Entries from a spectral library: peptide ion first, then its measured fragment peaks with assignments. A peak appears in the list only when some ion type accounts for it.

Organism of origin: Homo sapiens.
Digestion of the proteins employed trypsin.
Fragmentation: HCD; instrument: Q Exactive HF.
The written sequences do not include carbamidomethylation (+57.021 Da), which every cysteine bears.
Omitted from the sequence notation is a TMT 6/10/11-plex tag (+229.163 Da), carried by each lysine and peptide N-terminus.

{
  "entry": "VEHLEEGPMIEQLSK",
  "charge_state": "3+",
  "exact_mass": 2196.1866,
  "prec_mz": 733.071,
  "msms": [[110.072,269,"immonium H"],[155.082,81,"int. GP"],[201.106,123,"int. PM-CO"],[229.101,144,"int. PM"],[230.170,668,"whole tag"],[298.174,383,"b3++"],[329.238,122,"b1+"],[354.716,154,"b4++"],[376.276,459,"y1+"],[419.237,353,"b5++"],[458.281,510,"b2+"],[463.308,898,"y2+"],[474.753,96,"b6-H2O++"],[483.758,119,"b6++"],[503.264,266,"b7-H2O++"],[512.269,744,"b7++"],[551.790,106,"b8-H2O++"],[560.796,694,"b8++"],[567.346,201,"a3+"],[576.392,469,"y3+"],[595.340,1000,"b3+"],[626.316,91,"b9++"],[680.430,88,"a4+"],[687.423,173,"y4-NH3+"],[704.451,244,"y4+"],[708.424,354,"b4+"],[815.482,107,"y5-H2O+"],[833.493,316,"y5+"],[837.467,228,"b5+"],[946.578,104,"y6+"],[966.510,137,"b6+"],[1023.531,242,"b7+"]]
}
Conf.: confident